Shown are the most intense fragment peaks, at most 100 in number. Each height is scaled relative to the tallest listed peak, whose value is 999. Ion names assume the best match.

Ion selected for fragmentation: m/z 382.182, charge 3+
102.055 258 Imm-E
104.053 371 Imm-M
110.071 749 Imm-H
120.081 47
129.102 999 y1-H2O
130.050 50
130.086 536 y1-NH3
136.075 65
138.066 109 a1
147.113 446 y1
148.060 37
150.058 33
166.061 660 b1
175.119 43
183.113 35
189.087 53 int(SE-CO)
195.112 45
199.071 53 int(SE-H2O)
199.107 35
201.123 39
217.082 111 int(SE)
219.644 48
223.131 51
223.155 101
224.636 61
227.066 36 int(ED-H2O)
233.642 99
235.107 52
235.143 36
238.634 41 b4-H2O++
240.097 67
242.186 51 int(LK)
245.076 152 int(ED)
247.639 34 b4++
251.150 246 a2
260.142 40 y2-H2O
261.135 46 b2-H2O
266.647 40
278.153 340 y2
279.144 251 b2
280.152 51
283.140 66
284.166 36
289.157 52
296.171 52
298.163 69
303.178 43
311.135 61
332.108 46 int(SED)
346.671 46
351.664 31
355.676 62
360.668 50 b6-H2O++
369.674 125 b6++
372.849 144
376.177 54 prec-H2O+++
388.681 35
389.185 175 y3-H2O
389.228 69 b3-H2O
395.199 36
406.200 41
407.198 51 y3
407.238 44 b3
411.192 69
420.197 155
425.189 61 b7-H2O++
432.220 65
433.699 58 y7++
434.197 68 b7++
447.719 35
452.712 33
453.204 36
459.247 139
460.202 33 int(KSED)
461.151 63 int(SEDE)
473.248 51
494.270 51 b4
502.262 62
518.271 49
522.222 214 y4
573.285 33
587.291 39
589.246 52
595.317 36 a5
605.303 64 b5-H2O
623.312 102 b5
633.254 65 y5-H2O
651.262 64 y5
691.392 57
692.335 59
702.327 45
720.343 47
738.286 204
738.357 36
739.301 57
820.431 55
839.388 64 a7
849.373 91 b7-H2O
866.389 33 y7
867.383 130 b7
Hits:
1. (fo)-HLKSEDEMK, probability 0.90
Modifications: formylation on the N-terminus
Formula: C47H77N13O18S
Explained intensity: 70%
Cleavages seen: 8 of 8
Protein match: Myoglobin (MB, P02144)
Position in protein: 49-57
Species: Homo sapiens
Measured neutral mass: 1143.524 Da

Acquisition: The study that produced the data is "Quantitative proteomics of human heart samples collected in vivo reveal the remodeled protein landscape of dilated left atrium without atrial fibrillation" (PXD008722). This one is from Homo sapiens. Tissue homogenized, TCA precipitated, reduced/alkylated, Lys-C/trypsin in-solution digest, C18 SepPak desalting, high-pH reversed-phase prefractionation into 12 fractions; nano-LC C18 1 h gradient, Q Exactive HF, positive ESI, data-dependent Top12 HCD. Sample conditions: material: right atrium biopsy; clinical group: mitral valve regurgitation; fraction: 4. Proteins were subjected to digestion with trypsin. Frag. method: HCD.